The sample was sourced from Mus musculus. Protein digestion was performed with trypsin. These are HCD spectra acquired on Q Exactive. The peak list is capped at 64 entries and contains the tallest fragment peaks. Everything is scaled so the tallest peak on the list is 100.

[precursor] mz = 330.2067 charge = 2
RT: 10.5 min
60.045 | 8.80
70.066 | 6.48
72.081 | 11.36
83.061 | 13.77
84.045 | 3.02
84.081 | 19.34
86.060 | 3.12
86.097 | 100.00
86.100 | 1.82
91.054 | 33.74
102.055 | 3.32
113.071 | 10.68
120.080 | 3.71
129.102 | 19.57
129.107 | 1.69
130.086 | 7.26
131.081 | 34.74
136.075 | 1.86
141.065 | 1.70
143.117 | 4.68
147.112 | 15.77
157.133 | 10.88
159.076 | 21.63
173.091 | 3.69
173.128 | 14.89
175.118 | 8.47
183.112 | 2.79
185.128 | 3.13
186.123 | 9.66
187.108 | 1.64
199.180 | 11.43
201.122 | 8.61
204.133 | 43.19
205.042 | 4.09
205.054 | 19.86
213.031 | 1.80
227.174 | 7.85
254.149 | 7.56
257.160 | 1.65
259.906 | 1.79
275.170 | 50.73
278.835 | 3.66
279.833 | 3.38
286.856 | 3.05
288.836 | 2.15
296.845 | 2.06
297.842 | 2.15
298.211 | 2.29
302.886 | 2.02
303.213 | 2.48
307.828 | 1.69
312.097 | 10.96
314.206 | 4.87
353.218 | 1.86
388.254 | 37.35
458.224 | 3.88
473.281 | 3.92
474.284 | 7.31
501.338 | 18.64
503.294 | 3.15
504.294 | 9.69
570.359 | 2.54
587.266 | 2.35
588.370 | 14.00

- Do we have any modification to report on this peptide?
  No, nothing to report.

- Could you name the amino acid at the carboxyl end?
  Lysine, symbol K.

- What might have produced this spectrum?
  ASLLAGK
Posterior probability: 0.99
Other contenders: nothing close

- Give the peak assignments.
  immonium S (60.045), immonium K-NH3 (84.081), immonium L/I (86.097), y1-H2O (129.102), y1-NH3 (130.086), a2 (131.081), b2-H2O (141.065), y1 (147.112), internal-LA-CO (157.133), b2 (159.076), internal-SL-CO (173.128), internal-SL-H2O (183.112), internal-LA (185.128), y2-H2O (186.123), y2-NH3 (187.108), internal-LL-CO (199.180), internal-SL (201.122), y2 (204.133), internal-LL (227.174), b3-H2O (254.149), y3-H2O (257.160), y3 (275.170), internal-LLA (298.211), internal-SLL (314.206), y4 (388.254), y5 (501.338), y6-H2O (570.359), y6 (588.370)

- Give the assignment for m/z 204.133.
  The peak at m/z 204.133 is assigned to y2, which represents the last 2 residues (GK), charge 1+.

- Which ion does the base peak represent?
  Ion: immonium L/I. m/z: 86.097. Corresponds to the immonium ion of leucine or isoleucine.